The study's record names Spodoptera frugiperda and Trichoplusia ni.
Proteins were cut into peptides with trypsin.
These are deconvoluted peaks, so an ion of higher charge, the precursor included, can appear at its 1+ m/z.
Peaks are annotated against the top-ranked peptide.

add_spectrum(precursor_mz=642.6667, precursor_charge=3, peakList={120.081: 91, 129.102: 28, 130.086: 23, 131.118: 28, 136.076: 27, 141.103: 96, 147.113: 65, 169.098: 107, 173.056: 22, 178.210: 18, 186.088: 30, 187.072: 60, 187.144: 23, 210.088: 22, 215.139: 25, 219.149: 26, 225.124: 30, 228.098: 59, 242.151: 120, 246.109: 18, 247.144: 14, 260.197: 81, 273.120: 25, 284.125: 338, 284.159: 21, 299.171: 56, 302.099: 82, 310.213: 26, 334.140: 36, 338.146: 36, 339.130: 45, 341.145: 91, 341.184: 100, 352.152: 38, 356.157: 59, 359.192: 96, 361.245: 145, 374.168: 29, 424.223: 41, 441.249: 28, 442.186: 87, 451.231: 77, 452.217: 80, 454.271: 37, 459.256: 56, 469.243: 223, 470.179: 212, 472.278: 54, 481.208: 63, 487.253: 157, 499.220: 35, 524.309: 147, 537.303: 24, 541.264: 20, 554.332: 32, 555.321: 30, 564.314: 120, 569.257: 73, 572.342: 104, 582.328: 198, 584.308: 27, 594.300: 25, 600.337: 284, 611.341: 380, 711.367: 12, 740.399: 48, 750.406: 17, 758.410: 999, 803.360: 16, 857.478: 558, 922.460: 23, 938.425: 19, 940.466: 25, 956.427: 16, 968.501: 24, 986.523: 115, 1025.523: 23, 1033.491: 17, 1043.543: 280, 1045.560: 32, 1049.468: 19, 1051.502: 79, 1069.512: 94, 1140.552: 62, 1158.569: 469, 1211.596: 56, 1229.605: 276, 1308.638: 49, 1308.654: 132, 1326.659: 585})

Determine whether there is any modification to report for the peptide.
No reportable modification.

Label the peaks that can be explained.
y1 +K 147.113 | y2 +L 260.197 | y3 +T 361.245 | y4 +Y 524.309 | y5 +S 611.341 | y6 +F 758.410 | y7 +V 857.478 | y8 +E 986.523 | y9 +G 1043.543 | y10 +D 1158.569 | y11 +A 1229.605 | y12 +P 1326.659 | b2 +IQ 242.151 | b3 +G 299.171 | b5 +ST 487.253 | b6 +I 600.337 | b11 1069.512 | y1-H2O 129.102 | y1-NH3 130.086 | y6-H2O 740.399 | y9-H2O 1025.523 | y10-H2O 1140.552 | y11-H2O 1211.596 | y12-H2O 1308.654 | y13-H2O²⁺ 711.367 | b2-NH3 225.124 | b5-H2O 469.243 | b6-H2O 582.328 | b10-H2O 922.460 | b11-H2O 1051.502 | a5 459.256 | a6 572.342 | int PA-CO 141.103 | int PA 169.098 | int DG 173.056 | int QG 186.088 | int AD 187.072 | int TI-CO 187.144 | int TI 215.139 | int VF-CO 219.149 | int GST-H2O 228.098 | int GST 246.109 | int VF 247.144 | int QGS 273.120 | int PAD 284.125 | int DGE 302.099 | int SYT-H2O 334.140 | int PADG 341.145 | int SYT 352.152 | int GSTI 359.192 | int QGST 374.168 | int FSYT 499.220 | int PADGEV 569.257 | imm. F 120.081 | imm. Y 136.076

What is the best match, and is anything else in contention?
IQGSTIPADGEVFSYTLK
Confidence in the match: confident, 99%

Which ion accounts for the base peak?
That's y6 at m/z 758.410, in other words the last 6 residues (FSYTLK), charge 1+.

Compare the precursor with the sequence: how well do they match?
m/z (calc) = 642.6667; error = 0.0 ppm.

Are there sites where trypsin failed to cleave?
Zero missed sites.

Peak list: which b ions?
b2, b3, b5, b6 and b11.